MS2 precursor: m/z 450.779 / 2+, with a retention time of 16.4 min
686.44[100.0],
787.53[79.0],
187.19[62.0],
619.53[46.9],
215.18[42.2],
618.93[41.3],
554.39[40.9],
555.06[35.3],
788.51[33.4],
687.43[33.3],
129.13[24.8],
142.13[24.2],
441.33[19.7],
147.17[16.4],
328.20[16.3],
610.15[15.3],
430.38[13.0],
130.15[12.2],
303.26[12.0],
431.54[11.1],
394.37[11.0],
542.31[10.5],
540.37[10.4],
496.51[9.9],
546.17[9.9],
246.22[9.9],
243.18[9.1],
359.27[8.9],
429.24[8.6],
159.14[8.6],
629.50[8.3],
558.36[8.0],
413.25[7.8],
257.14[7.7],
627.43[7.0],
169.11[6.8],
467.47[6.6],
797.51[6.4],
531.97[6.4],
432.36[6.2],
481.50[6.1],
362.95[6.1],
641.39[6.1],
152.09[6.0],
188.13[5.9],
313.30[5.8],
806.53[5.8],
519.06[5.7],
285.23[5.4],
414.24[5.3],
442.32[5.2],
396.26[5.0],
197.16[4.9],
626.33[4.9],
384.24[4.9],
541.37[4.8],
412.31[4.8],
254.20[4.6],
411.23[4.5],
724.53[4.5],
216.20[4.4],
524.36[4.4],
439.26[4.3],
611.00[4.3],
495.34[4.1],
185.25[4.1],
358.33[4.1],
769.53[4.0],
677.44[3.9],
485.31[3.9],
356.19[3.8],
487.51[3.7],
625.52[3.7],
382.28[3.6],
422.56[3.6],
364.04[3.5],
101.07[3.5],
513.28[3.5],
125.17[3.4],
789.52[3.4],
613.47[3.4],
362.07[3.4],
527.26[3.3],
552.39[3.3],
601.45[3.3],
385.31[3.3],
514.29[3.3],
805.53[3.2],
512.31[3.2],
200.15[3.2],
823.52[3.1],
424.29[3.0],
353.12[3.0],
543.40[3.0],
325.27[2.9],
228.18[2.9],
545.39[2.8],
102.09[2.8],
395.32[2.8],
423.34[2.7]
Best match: ITGAQALVK
Confidence in the match: confident
Mods: none
Chemical formula: C40H73N11O12
Calculated monoisotopic mass: 899.5440 Da
Explained intensity: 46%
Bond coverage: 8 of 8
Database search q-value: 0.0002
Species: Ruminiclostridium cellulolyticum
Measured neutral mass: 899.543 Da
Explained peaks:
- 129.13: y(1)-18
- 147.17: y(1)
- 187.19: a(2)
- 197.16: b(2)-18
- 215.18: b(2)
- 228.18: y(2)-18
- 246.22: y(2)
- 254.20: b(3)-18
- 325.27: b(4)-18
- 359.27: y(3)
- 394.37: y(8)^2
- 430.38: y(4)
- 524.36: b(6)-18
- 540.37: y(5)-18
- 542.31: b(6)
- 543.40: b(6) iso1
- 558.36: y(5)
- 629.50: y(6)
- 686.44: y(7)
- 687.43: y(7) iso1
- 769.53: y(8)-18
- 787.53: y(8)
- 788.51: y(8) iso1

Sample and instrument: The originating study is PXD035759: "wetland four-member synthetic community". The sample: organism: Ruminiclostridium cellulolyticum + Desulfovibrio vulgaris + Methanospirillum hungatei + Methanosaeta concilii; strain: H10 + Hildenborough + JF-1 + GP6; material: cells (quad-culture cell pellet); medium: modified VM medium with 10 g/L cellulose. Proteins were digested with trypsin. Setup: LTQ Orbitrap Elite, HCD. Expect fragment mass errors of up to 0.5 m/z.